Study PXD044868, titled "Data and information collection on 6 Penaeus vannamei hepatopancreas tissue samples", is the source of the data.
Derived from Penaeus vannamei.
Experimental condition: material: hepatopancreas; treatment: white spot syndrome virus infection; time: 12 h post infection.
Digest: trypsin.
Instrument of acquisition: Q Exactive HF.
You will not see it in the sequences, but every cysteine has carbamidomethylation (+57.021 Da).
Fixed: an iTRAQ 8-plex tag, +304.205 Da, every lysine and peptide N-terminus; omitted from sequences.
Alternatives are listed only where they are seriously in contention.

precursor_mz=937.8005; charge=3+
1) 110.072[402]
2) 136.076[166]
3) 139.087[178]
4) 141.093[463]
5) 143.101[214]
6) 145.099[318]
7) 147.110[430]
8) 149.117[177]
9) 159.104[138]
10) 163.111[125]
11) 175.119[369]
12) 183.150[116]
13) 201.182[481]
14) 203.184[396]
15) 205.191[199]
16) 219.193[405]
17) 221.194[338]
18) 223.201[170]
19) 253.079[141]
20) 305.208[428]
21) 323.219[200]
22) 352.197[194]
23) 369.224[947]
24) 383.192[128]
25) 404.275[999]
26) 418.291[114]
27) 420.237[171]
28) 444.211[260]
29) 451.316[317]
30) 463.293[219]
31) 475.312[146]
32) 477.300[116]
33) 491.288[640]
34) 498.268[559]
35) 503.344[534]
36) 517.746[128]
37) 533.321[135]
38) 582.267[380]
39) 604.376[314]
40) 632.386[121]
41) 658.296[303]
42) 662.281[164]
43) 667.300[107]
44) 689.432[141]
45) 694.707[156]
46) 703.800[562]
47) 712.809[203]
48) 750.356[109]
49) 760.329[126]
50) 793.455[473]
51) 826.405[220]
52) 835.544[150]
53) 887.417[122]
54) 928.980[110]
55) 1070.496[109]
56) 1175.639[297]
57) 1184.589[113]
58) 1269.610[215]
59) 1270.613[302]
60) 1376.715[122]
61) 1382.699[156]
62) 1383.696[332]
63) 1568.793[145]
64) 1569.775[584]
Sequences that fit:
- DGDSAHFECTLVPIGDPNMK 99%
Molecular formula: C107[13C]14H191N31[15N]2O39S2; Monoisotopic mass: 2810.3829 Da; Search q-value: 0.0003; Observed mass: 2810.380 Da; Stretches of unproven order: G2-A5, L11-V12, P13-D16, P17-M19
Annotation: 110.072 -> Imm-H, 383.192 -> int(PIGD), 420.237 -> b1, 444.211 -> b6²⁺, 451.316 -> y1, 517.746 -> b7²⁺, 582.267 -> b8²⁺, 662.281 -> b9²⁺, 703.800 -> b10-H2O²⁺, 712.809 -> b10²⁺, 750.356 -> b5, 793.455 -> y4, 887.417 -> b6, 1175.639 -> y8